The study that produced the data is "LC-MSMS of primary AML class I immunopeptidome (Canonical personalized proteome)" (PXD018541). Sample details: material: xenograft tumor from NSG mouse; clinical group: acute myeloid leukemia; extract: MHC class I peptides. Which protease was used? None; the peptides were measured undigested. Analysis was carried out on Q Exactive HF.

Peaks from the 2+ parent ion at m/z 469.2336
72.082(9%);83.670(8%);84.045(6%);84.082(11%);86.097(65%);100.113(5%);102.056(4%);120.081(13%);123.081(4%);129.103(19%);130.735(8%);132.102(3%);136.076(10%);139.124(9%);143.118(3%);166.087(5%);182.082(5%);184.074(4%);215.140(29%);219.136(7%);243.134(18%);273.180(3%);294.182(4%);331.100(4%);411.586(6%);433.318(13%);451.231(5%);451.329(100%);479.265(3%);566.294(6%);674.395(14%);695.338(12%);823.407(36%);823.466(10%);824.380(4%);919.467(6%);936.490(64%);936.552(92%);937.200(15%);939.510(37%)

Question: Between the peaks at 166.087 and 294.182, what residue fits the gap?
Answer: The peaks are 128.095 apart, matching lysine (K) with residue mass 128.095.

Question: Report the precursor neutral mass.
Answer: From (m/z − 1.00728) × 2 we get 936.453 Da.

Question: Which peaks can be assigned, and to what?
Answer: 166.087 -> y1 +F; 294.182 -> y2 +K; 479.265 -> y4 +AN; 566.294 -> y5 +S; 695.338 -> y6 +E; 824.380 -> y7 +E; 243.134 -> b2 +IE; 215.140 -> a2; 84.045 -> immonium E-18; 84.082 -> immonium K-17; 86.097 -> immonium L/I; 102.056 -> immonium E; 120.081 -> immonium F

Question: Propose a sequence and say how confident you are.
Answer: IEESANKF (0.99)